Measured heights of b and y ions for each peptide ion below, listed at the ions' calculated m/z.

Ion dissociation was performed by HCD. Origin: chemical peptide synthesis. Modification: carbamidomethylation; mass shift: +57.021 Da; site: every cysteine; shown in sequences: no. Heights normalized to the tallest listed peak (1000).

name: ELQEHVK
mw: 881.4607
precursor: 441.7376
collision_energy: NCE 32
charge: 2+
peaks:
  147.113: 842  # y1
  243.134: 126  # b2
  246.181: 558  # y2
  320.674: 63  # y5^2+
  377.216: 147  # y6^2+
  383.240: 716  # y3
  512.283: 748  # y4
  637.294: 53  # b5
  640.341: 1000  # y5
  753.425: 147  # y6

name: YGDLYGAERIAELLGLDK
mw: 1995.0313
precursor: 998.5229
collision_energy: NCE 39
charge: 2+
peaks:
  147.113: 370  # y1
  221.092: 150  # b2
  262.140: 610  # y2
  336.119: 1000  # b3
  375.224: 110  # y3
  432.245: 390  # y4
  449.203: 70  # b4
  545.329: 160  # y5
  605.299: 50  # b11^2+
  612.266: 50  # b5
  658.413: 50  # y6
  830.967: 50  # y15^2+
  1025.469: 130  # b9
  1209.590: 40  # b11
  1327.758: 50  # y12
  1338.632: 360  # b12
  1384.779: 170  # y13
  1451.717: 110  # b13
  1547.843: 110  # y14
  1564.801: 40  # b14
  1621.822: 160  # b15
  1849.933: 50  # b17

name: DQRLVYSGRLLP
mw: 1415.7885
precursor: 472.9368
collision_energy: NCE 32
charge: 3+
peaks:
  116.071: 1000  # y1
  200.601: 90  # b3^2+
  229.155: 30  # y2
  244.093: 30  # b2
  257.143: 60  # b4^2+
  306.677: 30  # b5^2+
  400.194: 340  # b3
  513.278: 540  # b4
  538.286: 380  # b9^2+
  555.361: 220  # y5
  587.359: 100  # y10^2+
  594.828: 300  # b10^2+
  612.346: 550  # b5
  642.393: 710  # y6
  651.370: 380  # b11^2+
  775.410: 50  # b6
  805.457: 400  # y7
  904.525: 20  # y8

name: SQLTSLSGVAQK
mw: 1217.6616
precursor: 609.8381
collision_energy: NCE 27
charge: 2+
peaks:
  147.113: 40  # y1
  216.098: 1000  # b2
  275.171: 40  # y2
  329.182: 250  # b3
  346.208: 130  # y3
  430.230: 90  # b4
  445.277: 20  # y4
  502.298: 140  # y5
  517.262: 20  # b5
  589.330: 260  # y6
  630.346: 20  # b6
  702.414: 130  # y7
  789.446: 320  # y8
  873.468: 50  # b9
  890.494: 520  # y9
  1003.578: 440  # y10

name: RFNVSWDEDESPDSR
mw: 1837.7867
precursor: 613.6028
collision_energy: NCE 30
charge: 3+
peaks:
  175.119: 70  # y1
  237.619: 370  # y4^2+
  262.151: 860  # y2
  281.135: 90  # y5^2+
  304.177: 160  # b2
  377.178: 150  # y3
  418.220: 190  # b3
  467.691: 30  # y8^2+
  474.231: 940  # y4
  517.288: 730  # b4
  561.263: 1000  # y5
  604.320: 990  # b5
  618.244: 30  # y10^2+
  661.760: 190  # y11^2+
  690.305: 560  # y6
  711.294: 280  # y12^2+
  768.316: 660  # y13^2+
  790.399: 460  # b6
  805.332: 660  # y7
  905.426: 650  # b7
  934.375: 350  # y8
  1034.469: 220  # b8
  1049.402: 300  # y9
  1149.496: 280  # b9
  1278.539: 40  # b10

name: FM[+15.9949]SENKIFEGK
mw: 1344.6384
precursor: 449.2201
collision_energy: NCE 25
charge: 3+
peaks:
  147.113: 30  # y1
  204.134: 290  # y2
  240.626: 10  # y4^2+
  295.111: 160  # b2
  297.168: 60  # y5^2+
  333.177: 70  # y3
  361.216: 20  # y6^2+
  377.165: 20  # b6^2+
  382.143: 30  # b3
  418.237: 160  # y7^2+
  433.707: 30  # b7^2+
  480.245: 430  # y4
  482.759: 40  # y8^2+
  507.242: 10  # b8^2+
  511.186: 40  # b4
  526.275: 1000  # y9^2+
  571.763: 20  # b9^2+
  593.329: 230  # y5
  599.792: 550  # y10^2+
  625.229: 40  # b5
  721.424: 30  # y6
  753.324: 80  # b6
  835.467: 40  # y7
  866.408: 20  # b7

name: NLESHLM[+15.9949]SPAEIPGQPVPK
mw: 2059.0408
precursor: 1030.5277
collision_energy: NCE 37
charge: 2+
peaks:
  147.113: 140  # y1
  228.134: 130  # b2
  244.166: 1000  # y2
  357.177: 70  # b3
  440.287: 250  # y4
  548.758: 50  # b10^2+
  581.268: 220  # b5
  613.280: 30  # b11^2+
  694.352: 280  # b6
  722.420: 400  # y7
  835.504: 30  # y8
  841.387: 130  # b7
  928.419: 120  # b8
  1132.636: 70  # y11
  1219.668: 50  # y12
  1225.552: 230  # b11
  1338.636: 170  # b12
  1620.769: 30  # b15

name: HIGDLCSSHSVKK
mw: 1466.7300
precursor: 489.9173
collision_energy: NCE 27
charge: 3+
peaks:
  147.113: 230  # y1
  251.150: 420  # b2
  268.645: 20  # b5^2+
  275.208: 60  # y2
  299.687: 60  # y5^2+
  343.203: 30  # y6^2+
  374.276: 20  # y3
  386.719: 50  # y7^2+
  423.199: 170  # b4
  461.308: 120  # y4
  466.735: 60  # y8^2+
  504.222: 90  # b9^2+
  523.277: 270  # y9^2+
  536.283: 160  # b5
  547.738: 200  # b10^2+
  580.790: 30  # y10^2+
  597.272: 130  # b11^2+
  598.367: 90  # y5
  609.301: 1000  # y11^2+
  661.320: 310  # b12^2+
  665.843: 440  # y12^2+
  685.399: 80  # y6
  696.313: 40  # b6
  772.431: 160  # y7
  783.345: 20  # b7
  870.377: 60  # b8
  932.462: 60  # y8
  1094.468: 20  # b10

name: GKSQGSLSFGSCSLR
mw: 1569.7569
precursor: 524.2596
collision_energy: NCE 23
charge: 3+
peaks:
  175.119: 50  # y1
  186.124: 60  # b2
  268.136: 70  # y4^2+
  288.203: 30  # y2
  311.652: 120  # y5^2+
  329.680: 20  # b7^2+
  340.163: 180  # y6^2+
  373.196: 90  # b8^2+
  375.235: 150  # y3
  401.214: 30  # b4
  413.697: 350  # y7^2+
  446.730: 40  # b9^2+
  457.213: 120  # y8^2+
  458.236: 30  # b5
  475.241: 40  # b10^2+
  518.757: 30  # b11^2+
  535.266: 280  # y4
  545.268: 100  # b6
  622.298: 310  # y5
  658.352: 170  # b7
  679.319: 1000  # y6
  693.328: 30  # y13^2+
  745.384: 340  # b8
  826.388: 270  # y7
  892.452: 100  # b9
  913.420: 140  # y8
  949.474: 50  # b10

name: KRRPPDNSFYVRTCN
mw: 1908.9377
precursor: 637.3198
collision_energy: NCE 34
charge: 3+
peaks:
  133.061: 71  # y1
  375.722: 1000  # b6^2+
  432.744: 36  # b7^2+
  631.325: 143  # b10^2+
  649.309: 71  # y5
  680.860: 36  # b11^2+
  735.328: 36  # y12^2+
  812.372: 107  # y6
  813.378: 71  # y13^2+
  959.440: 36  # y7
  1046.472: 71  # y8
  1160.515: 143  # y9

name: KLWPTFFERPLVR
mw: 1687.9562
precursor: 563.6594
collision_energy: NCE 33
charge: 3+
peaks:
  175.119: 210  # y1
  242.186: 100  # b2
  320.716: 30  # y5^2+
  428.266: 100  # b3
  458.772: 10  # y7^2+
  484.324: 50  # y4
  532.306: 30  # y8^2+
  582.830: 50  # y9^2+
  631.356: 1000  # y10^2+
  640.425: 20  # y5
  724.396: 770  # y11^2+
  780.938: 360  # y12^2+

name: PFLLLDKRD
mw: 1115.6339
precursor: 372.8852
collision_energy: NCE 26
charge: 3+
peaks:
  209.624: 120  # y3^2+
  245.128: 410  # b2
  267.138: 130  # y4^2+
  290.146: 80  # y2
  323.680: 230  # y5^2+
  358.213: 760  # b3
  380.222: 540  # y6^2+
  418.241: 920  # y3
  436.764: 640  # y7^2+
  471.297: 260  # b4
  510.298: 930  # y8^2+
  533.268: 960  # y4
  646.352: 850  # y5
  759.436: 1000  # y6
  872.520: 110  # y7

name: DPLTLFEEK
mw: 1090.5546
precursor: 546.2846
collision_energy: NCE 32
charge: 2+
peaks:
  147.113: 110  # y1
  213.087: 480  # b2
  276.155: 250  # y2
  326.171: 230  # b3
  405.198: 140  # y3
  427.219: 120  # b4
  488.771: 200  # y8^2+
  540.303: 20  # b5
  552.266: 430  # y4
  665.350: 440  # y5
  687.371: 20  # b6
  766.398: 1000  # y6
  816.414: 10  # b7
  879.482: 420  # y7
  976.535: 20  # y8